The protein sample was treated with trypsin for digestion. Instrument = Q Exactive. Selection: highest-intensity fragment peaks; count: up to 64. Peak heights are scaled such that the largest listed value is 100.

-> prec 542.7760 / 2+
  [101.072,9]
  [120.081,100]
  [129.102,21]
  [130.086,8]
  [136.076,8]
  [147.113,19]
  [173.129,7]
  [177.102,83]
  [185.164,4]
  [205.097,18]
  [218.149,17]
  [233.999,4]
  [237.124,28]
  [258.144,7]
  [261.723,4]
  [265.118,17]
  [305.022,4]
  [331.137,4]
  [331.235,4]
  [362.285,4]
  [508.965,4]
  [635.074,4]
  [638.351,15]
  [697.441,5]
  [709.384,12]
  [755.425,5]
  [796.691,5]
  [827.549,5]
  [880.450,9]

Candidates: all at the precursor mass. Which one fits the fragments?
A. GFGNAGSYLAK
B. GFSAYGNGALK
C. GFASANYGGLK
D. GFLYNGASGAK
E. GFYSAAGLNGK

Best fit: A

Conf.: 0.99
Fragment matches:
120.081  imm F
177.102  a2
129.102  y1-H2O
147.113  y1
205.097  b2
218.149  y2
638.351  y6
709.384  y7
880.450  y9
136.076  imm Y
130.086  y1-NH3
331.235  y3